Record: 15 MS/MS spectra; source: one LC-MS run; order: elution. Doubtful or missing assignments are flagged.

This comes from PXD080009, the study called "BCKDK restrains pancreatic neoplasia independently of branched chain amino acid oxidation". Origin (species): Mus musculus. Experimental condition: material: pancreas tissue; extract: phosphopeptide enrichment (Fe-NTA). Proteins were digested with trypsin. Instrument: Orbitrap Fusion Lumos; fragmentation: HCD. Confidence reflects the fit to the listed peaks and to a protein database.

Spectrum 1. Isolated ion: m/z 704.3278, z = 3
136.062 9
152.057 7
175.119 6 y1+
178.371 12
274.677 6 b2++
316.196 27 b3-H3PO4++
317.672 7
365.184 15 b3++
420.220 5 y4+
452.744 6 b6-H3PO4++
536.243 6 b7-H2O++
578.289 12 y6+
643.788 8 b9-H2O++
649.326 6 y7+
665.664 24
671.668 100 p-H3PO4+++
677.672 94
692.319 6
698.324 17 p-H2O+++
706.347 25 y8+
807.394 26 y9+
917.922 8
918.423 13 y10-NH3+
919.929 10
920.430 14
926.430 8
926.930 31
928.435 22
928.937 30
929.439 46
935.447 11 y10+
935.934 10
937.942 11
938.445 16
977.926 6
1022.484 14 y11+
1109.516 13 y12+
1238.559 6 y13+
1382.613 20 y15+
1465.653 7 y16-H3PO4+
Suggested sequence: [+304.2071]-SRT[+79.9663]GSESSQTGASATSGR (85%); alternatively [+304.2071]-S[+79.9663]RTGSESSQTGASATSGR (10%)
Taxon: Mus musculus
Observed mass: 2109.962 Da

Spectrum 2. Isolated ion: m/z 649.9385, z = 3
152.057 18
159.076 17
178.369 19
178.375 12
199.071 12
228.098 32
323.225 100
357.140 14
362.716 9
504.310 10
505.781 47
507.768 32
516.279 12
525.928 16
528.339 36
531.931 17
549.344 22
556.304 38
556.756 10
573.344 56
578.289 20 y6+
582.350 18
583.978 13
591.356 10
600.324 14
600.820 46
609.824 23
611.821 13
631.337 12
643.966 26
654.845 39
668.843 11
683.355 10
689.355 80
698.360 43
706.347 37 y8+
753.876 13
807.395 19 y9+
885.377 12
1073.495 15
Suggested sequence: [+304.2071]-TGS[+79.9663]ES[+79.9663]SQTGASATSGR (15%); alternatively [+304.2071]-TGS[+79.9663]ESS[+79.9663]QTGASATSGR (15%); alternatively [+304.2071]-TGSES[+79.9663]S[+79.9663]QTGASATSGR (15%); alternatively [+304.2071]-T[+79.9663]GSES[+79.9663]SQTGASATSGR (5%)
Observed mass: 1946.794 Da

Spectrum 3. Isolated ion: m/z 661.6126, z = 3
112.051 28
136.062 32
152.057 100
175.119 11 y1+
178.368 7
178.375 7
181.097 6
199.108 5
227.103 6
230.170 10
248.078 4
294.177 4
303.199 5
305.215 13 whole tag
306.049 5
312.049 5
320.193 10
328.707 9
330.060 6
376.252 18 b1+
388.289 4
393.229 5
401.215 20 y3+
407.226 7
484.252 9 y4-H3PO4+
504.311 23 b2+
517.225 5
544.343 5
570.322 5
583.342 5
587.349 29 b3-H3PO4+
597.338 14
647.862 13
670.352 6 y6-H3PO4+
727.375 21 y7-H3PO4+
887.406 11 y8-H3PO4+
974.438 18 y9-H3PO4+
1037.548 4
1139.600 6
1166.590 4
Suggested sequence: [+304.2071]-AQT[+79.9663]PESC[+57.0215]GSVT[+79.9663]PER (95%); alternatively [+304.2071]-AQT[+79.9663]PESC[+57.0215]GS[+79.9663]VTPER (5%)
Taxon: Mus musculus
Observed mass: 1981.816 Da

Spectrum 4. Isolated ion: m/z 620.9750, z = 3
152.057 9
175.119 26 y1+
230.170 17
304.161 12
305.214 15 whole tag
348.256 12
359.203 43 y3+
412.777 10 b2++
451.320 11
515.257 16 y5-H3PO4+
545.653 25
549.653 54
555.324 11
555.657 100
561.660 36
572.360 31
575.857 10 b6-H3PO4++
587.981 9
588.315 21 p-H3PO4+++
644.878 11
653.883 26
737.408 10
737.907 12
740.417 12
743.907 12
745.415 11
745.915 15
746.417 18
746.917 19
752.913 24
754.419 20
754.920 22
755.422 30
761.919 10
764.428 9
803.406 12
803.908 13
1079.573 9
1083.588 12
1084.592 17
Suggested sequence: [+304.2071]-K[+304.2071]SGSIS[+79.9663]SS[+79.9663]PSR (55%); alternatively [+304.2071]-K[+304.2071]SGS[+79.9663]ISSS[+79.9663]PSR (20%); alternatively [+304.2071]-K[+304.2071]SGSIS[+79.9663]S[+79.9663]SPSR (10%)
Taxon: Mus musculus
Observed mass: 1859.903 Da

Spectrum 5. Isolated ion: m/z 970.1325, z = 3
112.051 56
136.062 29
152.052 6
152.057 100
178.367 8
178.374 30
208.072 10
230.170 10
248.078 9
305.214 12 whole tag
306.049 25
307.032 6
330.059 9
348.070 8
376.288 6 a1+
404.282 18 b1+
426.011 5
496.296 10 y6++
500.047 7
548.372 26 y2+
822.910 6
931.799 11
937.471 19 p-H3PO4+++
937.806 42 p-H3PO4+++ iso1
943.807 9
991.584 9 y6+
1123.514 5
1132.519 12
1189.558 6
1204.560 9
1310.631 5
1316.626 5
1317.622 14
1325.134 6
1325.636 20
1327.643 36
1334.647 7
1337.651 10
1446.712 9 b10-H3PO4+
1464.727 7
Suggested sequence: [+304.2071]-VQS[+79.9663]QEETRSDEEDRASEPK[+304.2071] (40%); alternatively [+304.2071]-VQSQEETRS[+79.9663]DEEDRASEPK[+304.2071] (10%); alternatively [+304.2071]-VQSQEET[+79.9663]RSDEEDRASEPK[+304.2071] (5%)
Observed mass: 2907.376 Da

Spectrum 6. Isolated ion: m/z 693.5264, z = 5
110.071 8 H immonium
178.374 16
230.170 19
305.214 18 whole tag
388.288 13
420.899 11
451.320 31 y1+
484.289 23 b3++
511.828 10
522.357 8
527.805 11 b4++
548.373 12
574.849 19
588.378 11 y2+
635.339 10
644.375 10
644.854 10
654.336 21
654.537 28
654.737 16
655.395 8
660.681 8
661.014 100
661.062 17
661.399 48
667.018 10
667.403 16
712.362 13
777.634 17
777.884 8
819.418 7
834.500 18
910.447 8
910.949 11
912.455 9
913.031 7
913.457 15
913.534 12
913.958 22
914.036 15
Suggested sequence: [+304.2071]-K[+304.2071]DDSHS[+79.9663]AEDS[+79.9663]EDEK[+304.2071]DDHK[+304.2071] (50%); alternatively [+304.2071]-K[+304.2071]DDS[+79.9663]HS[+79.9663]AEDSEDEK[+304.2071]DDHK[+304.2071] (10%)
Observed mass: 3462.596 Da

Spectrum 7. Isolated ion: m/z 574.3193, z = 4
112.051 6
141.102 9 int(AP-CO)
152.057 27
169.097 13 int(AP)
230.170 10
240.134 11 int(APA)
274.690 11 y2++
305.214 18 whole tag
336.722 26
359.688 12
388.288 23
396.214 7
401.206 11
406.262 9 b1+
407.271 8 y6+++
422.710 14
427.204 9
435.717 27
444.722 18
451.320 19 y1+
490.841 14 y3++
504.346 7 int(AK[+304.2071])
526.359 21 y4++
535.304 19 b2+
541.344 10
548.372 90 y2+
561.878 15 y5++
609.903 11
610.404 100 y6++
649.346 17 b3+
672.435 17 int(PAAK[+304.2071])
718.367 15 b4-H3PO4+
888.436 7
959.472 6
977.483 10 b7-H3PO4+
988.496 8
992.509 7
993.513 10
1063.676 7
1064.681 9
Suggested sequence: [+304.2071]-TENS[+79.9663]TSAPAAK[+304.2071]PK[+304.2071] (85%); alternatively [+304.2071]-TENSTS[+79.9663]APAAK[+304.2071]PK[+304.2071] (10%)
Observed mass: 2293.248 Da

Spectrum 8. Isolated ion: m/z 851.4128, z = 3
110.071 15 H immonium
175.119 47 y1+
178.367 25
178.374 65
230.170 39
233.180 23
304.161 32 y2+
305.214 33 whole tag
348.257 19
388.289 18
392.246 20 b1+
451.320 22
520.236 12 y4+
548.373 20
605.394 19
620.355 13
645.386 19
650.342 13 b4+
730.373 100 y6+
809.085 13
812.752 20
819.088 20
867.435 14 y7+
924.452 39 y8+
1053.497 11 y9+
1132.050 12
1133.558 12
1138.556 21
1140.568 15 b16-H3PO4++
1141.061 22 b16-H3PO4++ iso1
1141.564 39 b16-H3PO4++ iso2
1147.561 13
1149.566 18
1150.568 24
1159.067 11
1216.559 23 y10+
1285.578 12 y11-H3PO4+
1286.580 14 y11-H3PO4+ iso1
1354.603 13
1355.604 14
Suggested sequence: [+304.2071]-SGSNK[+304.2071]SS[+79.9663]YEGHPLSEER (80%); alternatively [+304.2071]-SGSNK[+304.2071]S[+79.9663]SYEGHPLSEER (15%)
Taxon: Mus musculus
Observed mass: 2551.217 Da

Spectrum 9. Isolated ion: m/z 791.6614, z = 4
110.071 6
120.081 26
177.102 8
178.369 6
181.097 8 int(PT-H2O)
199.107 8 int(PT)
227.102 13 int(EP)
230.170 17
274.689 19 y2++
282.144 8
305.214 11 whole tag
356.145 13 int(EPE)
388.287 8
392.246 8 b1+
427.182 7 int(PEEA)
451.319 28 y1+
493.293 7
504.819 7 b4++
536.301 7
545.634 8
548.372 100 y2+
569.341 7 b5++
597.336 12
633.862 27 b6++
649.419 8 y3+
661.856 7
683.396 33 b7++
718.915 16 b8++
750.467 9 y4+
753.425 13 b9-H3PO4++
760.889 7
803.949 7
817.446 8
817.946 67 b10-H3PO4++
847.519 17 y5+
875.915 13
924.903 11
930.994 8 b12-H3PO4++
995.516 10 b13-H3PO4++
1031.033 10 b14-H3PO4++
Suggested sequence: [+304.2071]-SSPK[+304.2071]EEVAS[+79.9663]EPEEAASPTTPK[+304.2071] (99%)
Taxon: Mus musculus
Observed mass: 3162.616 Da

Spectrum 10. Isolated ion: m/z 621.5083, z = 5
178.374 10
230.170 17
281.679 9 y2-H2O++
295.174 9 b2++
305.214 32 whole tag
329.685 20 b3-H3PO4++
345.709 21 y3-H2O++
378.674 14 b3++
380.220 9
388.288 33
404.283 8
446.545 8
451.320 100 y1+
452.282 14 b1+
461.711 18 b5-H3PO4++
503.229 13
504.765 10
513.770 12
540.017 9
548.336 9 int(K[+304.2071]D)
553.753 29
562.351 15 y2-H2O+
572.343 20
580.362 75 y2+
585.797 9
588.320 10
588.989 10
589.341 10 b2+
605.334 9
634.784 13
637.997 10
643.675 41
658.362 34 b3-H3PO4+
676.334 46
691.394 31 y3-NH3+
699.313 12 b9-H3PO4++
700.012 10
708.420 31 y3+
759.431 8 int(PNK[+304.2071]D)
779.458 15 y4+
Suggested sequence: [+304.2071]-FHS[+79.9663]PS[+79.9663]TTWSPNK[+304.2071]DAAQEK[+304.2071] (65%); alternatively [+304.2071]-FHS[+79.9663]PSTTWS[+79.9663]PNK[+304.2071]DAAQEK[+304.2071] (25%)
Taxon: Mus musculus
Observed mass: 3102.505 Da

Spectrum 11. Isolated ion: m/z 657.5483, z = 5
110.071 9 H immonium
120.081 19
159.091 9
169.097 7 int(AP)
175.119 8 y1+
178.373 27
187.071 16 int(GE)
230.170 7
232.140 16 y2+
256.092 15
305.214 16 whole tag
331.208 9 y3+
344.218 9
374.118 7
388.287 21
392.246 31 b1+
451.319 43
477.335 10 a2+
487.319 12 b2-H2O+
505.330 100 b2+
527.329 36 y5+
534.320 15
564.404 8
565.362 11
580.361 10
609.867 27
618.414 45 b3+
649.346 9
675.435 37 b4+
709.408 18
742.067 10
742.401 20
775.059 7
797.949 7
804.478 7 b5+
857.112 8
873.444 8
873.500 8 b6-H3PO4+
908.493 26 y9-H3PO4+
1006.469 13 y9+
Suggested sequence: [+304.2071]-SLLGES[+79.9663]APALHLNK[+304.2071]GTPSQS[+79.9663]PVVGR (50%); alternatively [+304.2071]-SLLGESAPALHLNK[+304.2071]GT[+79.9663]PSQS[+79.9663]PVVGR (30%); alternatively [+304.2071]-SLLGES[+79.9663]APALHLNK[+304.2071]GTPS[+79.9663]QSPVVGR (5%)
Taxon: Mus musculus
Observed mass: 3282.705 Da

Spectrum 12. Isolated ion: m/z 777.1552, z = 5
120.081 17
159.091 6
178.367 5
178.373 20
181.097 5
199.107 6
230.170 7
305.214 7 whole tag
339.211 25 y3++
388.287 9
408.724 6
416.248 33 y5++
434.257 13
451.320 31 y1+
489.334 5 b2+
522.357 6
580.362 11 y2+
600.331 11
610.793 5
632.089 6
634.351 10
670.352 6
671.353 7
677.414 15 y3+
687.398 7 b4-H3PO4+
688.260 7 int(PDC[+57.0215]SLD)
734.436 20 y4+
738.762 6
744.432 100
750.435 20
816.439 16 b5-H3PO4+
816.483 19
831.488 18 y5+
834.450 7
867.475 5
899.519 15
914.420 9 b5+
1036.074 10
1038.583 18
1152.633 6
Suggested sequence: [+304.2071]-ALS[+79.9663]EEMGDTLEEGSASPTSPDC[+57.0215]SLDSPGPEK[+304.2071] (90%)
Taxon: Mus musculus
Observed mass: 3880.740 Da

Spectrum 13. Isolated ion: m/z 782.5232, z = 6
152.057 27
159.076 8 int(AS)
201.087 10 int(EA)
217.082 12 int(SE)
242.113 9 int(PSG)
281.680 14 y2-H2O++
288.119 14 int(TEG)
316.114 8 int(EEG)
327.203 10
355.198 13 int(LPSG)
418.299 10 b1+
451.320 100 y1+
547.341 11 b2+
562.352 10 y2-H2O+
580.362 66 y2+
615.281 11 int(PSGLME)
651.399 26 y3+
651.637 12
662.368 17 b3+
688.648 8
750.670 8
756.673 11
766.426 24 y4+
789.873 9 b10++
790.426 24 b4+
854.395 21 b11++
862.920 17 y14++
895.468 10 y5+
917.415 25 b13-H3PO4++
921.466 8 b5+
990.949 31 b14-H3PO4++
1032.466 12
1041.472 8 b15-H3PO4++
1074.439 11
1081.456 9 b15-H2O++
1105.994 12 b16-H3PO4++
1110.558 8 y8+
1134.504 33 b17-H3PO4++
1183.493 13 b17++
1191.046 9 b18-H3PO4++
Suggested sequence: [+304.2071]-LEDQMQEDREEGS[+79.9663]FTEGLSEASLPSGLMEGSAEDAEK[+304.2071] (98%)
Taxon: Mus musculus
Observed mass: 4689.096 Da

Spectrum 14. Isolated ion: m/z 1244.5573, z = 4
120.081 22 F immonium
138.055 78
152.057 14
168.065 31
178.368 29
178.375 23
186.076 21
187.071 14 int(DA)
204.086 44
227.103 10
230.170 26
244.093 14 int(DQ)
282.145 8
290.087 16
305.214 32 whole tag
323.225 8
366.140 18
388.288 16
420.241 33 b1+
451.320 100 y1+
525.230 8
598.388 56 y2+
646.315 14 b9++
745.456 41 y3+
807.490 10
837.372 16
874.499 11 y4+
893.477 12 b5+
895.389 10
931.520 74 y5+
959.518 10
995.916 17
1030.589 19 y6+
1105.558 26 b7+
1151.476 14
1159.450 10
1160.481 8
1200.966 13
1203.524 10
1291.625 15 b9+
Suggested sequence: [+304.2071]-DYGPRPDADSES[+79.9663]DNSDNNTIFVQGLGEGVS[+79.9663]TDQVGEFFK[+304.2071] (10%); alternatively [+304.2071]-DYGPRPDADSESDNS[+79.9663]DNNTIFVQGLGEGVS[+79.9663]TDQVGEFFK[+304.2071] (10%); alternatively [+304.2071]-DYGPRPDADSES[+79.9663]DNS[+79.9663]DNNTIFVQGLGEGVSTDQVGEFFK[+304.2071] (5%); alternatively [+304.2071]-DYGPRPDADS[+79.9663]ESDNSDNNTIFVQGLGEGVS[+79.9663]TDQVGEFFK[+304.2071] (5%)
Observed mass: 4974.200 Da

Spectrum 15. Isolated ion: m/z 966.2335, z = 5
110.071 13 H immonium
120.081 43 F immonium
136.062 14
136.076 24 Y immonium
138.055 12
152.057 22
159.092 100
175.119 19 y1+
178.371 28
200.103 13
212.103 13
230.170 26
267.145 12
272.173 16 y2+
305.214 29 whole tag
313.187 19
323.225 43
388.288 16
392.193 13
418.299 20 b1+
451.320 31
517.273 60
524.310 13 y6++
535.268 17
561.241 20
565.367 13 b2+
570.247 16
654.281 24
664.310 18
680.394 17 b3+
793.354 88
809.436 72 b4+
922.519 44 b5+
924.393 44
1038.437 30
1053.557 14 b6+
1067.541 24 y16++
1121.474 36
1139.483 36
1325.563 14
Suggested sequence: [+304.2071]-IFDEIMGC[+57.0215]FC[+57.0215]DS[+79.9663]PPQS[+79.9663]PTFPESGHTSLYDEDK[+304.2071]VPR (55%); alternatively [+304.2071]-IFDEIMGC[+57.0215]FC[+57.0215]DS[+79.9663]PPQSPT[+79.9663]FPESGHTSLYDEDK[+304.2071]VPR (10%); alternatively [+304.2071]-IFDEIMGC[+57.0215]FC[+57.0215]DSPPQS[+79.9663]PT[+79.9663]FPESGHTSLYDEDK[+304.2071]VPR (5%)
Observed mass: 4826.131 Da